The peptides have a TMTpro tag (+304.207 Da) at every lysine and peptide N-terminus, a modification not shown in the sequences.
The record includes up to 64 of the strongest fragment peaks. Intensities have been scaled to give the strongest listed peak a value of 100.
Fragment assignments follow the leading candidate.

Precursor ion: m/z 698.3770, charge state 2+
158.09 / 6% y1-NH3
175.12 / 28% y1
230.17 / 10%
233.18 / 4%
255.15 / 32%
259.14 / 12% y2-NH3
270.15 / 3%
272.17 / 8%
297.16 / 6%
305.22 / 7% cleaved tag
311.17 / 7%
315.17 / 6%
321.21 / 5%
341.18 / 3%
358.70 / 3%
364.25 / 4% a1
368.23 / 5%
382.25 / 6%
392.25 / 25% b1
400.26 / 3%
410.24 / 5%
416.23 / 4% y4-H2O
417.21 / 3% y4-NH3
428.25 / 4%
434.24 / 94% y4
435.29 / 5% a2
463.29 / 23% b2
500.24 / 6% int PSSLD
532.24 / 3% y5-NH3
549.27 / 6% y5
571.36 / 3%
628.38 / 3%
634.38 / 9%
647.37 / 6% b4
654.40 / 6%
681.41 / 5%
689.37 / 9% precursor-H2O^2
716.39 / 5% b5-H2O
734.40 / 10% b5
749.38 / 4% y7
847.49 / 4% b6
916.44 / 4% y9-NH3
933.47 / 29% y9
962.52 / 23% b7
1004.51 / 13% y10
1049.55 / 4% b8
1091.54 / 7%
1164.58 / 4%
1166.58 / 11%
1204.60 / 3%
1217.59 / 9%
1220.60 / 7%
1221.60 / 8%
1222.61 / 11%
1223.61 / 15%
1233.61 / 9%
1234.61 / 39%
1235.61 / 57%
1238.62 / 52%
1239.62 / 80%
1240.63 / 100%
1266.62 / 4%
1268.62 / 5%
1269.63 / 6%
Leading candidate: SAPSSLDSATR
Assignment confidence: firm, 99%
Other possibilities: none
Modified residues: only the fixed ones
Chemical formula: C51[13C]7H99N15[15N]2O22
Explained intensity: 37%
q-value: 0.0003
Species: Mus musculus

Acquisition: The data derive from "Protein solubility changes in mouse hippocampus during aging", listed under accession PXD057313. Species of origin: Mus musculus. The study examines how protein solubility changes in the mouse hippocampus during aging, profiling soluble and insoluble protein fractions. Samples from different ages and fractions were labelled with 18-plex TMT, pooled, and fractionated by basic pH reverse phase chromatography, so each run holds all conditions. Recorded for this sample: run type: fraction series; material: hippocampus; fraction: 27. enzyme=trypsin. Fragment spectra were generated by HCD and measured on Orbitrap Exploris 480.